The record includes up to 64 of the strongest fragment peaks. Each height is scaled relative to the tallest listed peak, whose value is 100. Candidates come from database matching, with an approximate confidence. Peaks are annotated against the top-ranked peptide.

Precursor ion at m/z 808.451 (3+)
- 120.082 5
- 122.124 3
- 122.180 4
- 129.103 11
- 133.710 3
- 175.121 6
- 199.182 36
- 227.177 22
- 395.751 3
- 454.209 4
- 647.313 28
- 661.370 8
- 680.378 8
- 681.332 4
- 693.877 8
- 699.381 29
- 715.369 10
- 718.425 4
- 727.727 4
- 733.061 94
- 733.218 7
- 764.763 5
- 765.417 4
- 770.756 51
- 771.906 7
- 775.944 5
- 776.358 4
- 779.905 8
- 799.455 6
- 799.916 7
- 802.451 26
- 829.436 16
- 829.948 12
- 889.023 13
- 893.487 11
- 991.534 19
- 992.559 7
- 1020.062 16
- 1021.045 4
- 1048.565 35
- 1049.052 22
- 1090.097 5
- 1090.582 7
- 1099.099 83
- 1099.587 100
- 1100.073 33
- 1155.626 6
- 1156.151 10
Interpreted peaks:
| m/z | ion |
|---|---|
| 175.121 | y(1) |
| 647.313 | y(7) |
| 776.358 | y(8) |
| 693.877 | y(13)^2+ |
| 779.905 | y(15)^2+ |
| 829.436 | y(16)^2+ |
| 893.487 | y(17)^2+ |
| 991.534 | y(19)^2+ |
| 1020.062 | y(20)^2+ |
| 1048.565 | y(21)^2+ |
| 699.381 | y(21)^3+ |
| 1099.099 | y(22)^2+ |
| 733.061 | y(22)^3+ |
| 1155.626 | y(23)^2+ |
| 770.756 | y(23)^3+ |
| 227.177 | b(2) |
| 718.425 | b(14)^2+ |
| 889.023 | b(17)^2+ |
| 1090.097 | y(22)-H2O^2+ |
| 1090.582 | y(22)-NH3^2+ |
| 199.182 | a(2) |
| 802.451 | precursor-H2O^3+ |
Candidate: ILTGGPVKVGDRIEVLEPGSSSGR
ID confidence: 99%
Runners-up: none found
Modifications: none; Calculated monoisotopic mass: 2422.3180 Da; Intensity explained: 64%; Cleavages seen: 13 of 23; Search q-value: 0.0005; Protein: MOSC domain-containing protein (SAMN02745219_00097, A0A1M6ACL8); Position in protein: 128-151; Residues the ladder does not order: P6-V7, G10-D11, R12-E14, V15-L16, P18-G23

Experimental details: Sample organism: Desulfofundulus sp. TPOSR. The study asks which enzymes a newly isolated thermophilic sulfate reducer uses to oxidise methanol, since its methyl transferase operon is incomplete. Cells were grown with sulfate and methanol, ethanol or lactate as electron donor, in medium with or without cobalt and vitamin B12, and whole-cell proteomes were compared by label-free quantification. Sample details: strain: TPOSR (DSM 110707); genome: GCF_011393055.1; material: cells; time: mid-exponential phase. Proteins were subjected to digestion with trypsin. Acquired on Orbitrap Exploris 480 with HCD.